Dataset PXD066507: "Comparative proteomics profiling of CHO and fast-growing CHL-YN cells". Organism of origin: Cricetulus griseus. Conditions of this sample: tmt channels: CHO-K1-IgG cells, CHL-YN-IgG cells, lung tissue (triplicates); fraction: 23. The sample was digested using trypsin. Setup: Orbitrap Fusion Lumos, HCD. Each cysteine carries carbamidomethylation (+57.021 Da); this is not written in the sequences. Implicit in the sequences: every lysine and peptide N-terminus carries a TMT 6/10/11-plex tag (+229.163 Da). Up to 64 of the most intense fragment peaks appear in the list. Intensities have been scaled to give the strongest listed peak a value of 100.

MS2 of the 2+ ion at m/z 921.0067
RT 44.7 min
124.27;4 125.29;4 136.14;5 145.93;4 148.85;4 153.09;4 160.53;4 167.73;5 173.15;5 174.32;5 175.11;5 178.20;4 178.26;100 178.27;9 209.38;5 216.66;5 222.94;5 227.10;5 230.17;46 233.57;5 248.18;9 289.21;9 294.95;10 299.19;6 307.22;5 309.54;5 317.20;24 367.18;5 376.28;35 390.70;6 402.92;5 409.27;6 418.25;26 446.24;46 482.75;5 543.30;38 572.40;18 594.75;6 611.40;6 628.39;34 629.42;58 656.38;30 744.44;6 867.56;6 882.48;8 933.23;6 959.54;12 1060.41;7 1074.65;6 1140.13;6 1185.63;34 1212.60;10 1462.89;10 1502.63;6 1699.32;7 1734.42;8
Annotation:
mz,ion
376.28,y1 +K
572.40,y3 +PV
629.42,y4 +G
744.44,y5 +D
959.54,y7 +TN
1185.63,y9 +PE
317.20,b1 +S
446.24,b2 +E
543.30,b3 +P
656.38,b4 +I
882.48,b6 +PE
1212.60,b9 +TND
611.40,y4-H2O
289.21,a1
418.25,a2
628.39,a4
227.10,internal EP
230.17,intact tag
Interpretation: SEPIPETNDGPVK
Conf.: near certain, 99%
Other candidates: n/a
Calculated mass: 1839.9984 Da
Share of listed intensity explained: 59%
Bond coverage: 9 of 12
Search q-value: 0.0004
Precursor neutral mass: 1839.999 Da